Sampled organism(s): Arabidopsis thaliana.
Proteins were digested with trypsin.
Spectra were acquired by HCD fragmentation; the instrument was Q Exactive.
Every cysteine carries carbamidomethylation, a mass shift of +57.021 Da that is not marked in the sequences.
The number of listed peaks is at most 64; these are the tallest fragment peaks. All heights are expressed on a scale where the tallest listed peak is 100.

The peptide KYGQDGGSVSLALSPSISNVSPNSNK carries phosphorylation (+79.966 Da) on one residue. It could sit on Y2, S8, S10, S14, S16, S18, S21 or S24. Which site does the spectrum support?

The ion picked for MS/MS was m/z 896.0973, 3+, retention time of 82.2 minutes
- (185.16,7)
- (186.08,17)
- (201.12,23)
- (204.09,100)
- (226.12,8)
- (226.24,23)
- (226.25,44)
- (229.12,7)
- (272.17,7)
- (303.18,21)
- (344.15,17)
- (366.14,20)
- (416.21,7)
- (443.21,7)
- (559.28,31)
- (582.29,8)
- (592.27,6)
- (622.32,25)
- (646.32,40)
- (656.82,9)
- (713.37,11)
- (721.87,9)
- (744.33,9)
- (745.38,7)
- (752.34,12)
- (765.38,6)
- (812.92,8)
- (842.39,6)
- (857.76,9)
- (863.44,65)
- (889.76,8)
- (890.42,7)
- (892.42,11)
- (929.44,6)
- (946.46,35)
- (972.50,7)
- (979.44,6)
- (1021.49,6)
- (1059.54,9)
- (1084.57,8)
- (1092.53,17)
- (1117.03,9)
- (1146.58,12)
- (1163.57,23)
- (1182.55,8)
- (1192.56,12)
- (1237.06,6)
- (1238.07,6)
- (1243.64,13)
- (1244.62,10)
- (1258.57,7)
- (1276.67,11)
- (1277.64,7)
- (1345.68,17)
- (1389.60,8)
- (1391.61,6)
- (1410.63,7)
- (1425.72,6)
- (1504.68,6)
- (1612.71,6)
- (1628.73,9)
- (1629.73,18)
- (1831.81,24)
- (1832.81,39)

Fits S14, not S16: y12++ at 622.32, y11 at 1146.58 and y12 at 1243.64. S14 fits b11 at 1092.53, b12 at 1163.57 and b13 at 1276.67; the alternative, S10, fails to. When tested against y12++ at 622.32, y9 at 946.46 and y12 at 1243.64, the placement at S14 holds and the placement at S18 does not. The peptide is KYGQDGGSVSLALS[+79.9663]PSISNVSPNSNK; the site is S14.

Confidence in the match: secure, 99%
Peak labels: y5 (559.28), y6 (646.32), y7 (745.38), y9 (946.46), y10 (1059.54), y11 (1146.58), y12 (1243.64), y12++ (622.32), y13 (1410.63), b5 (592.27), b9 (892.42), b10 (979.44), b11 (1092.53), b12 (1163.57), b12++ (582.29), b13 (1276.67), y9-NH3 (929.44), y13-H3PO4++ (656.82), y14-H3PO4 (1425.72), y14-H3PO4++ (713.37), b14-H3PO4 (1345.68), b15-H3PO4++ (721.87), b16-H3PO4++ (765.38), parent-H3PO4+++ (863.44), parent-NH3+++ (890.42), internal SL (201.12)